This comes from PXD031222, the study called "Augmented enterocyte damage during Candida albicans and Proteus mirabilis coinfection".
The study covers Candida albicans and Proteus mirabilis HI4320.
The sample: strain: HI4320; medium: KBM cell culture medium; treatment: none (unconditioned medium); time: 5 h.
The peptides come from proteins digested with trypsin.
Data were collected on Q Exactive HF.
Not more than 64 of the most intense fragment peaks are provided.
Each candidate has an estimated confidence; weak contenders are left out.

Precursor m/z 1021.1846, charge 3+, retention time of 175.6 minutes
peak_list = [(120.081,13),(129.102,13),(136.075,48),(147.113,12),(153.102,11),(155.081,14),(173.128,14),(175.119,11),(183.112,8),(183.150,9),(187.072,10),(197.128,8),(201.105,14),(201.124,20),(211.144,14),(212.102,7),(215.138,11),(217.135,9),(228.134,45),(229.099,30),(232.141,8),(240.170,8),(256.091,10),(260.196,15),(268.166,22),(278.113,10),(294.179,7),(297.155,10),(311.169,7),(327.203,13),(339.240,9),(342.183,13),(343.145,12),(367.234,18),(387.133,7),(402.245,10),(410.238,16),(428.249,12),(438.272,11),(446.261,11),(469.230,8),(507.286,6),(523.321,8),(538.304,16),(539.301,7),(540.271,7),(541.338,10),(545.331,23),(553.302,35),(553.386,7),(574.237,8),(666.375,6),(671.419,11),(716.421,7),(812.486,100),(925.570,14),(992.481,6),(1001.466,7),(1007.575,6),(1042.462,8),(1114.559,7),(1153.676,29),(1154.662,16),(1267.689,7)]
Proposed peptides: {"LNVTLTEDDIMGESLYNPMLPGIVADLK": 0.99}
Modified residues: none
Chemical formula: C135H221N31O45S2
Calculated monoisotopic mass: 3060.5399 Da
Precursor mass error: -2.6 ppm
Matched intensity: 70%
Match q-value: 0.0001
Source protein: Arginine--tRNA ligase (argS, B4ETN5)
Position in protein: 246-273
Taxon: Proteus mirabilis
Precursor neutral mass: 3060.532 Da
Ions assigned:
- 129.102: y1-18
- 136.075: imm. Y
- 147.113: y1
- 155.081: PG internal
- 173.128: VT-28 internal
- 183.112: VT-18 internal
- 183.150: LP-28 internal
- 187.072: GE internal
- 197.128: TL-18 internal
- 201.105: PM-28 internal
- 201.124: VT internal
- 211.144: LP internal
- 212.102: NP internal
- 215.138: TL internal
- 228.134: b2
- 229.099: PM internal
- 260.196: y2
- 268.166: LPG internal
- 278.113: YN internal
- 327.203: b3
- 342.183: PML internal
- 343.145: NPM internal
- 367.234: PGIV internal
- 410.238: b4-18
- 428.249: b4
- 438.272: PGIVA internal
- 446.261: y4
- 523.321: b5-18
- 541.338: b5
- 545.331: y5
- 812.486: y8
- 925.570: y9
- 1001.466: b9
- 1114.559: b10
- 1153.676: y11
- 1267.689: y12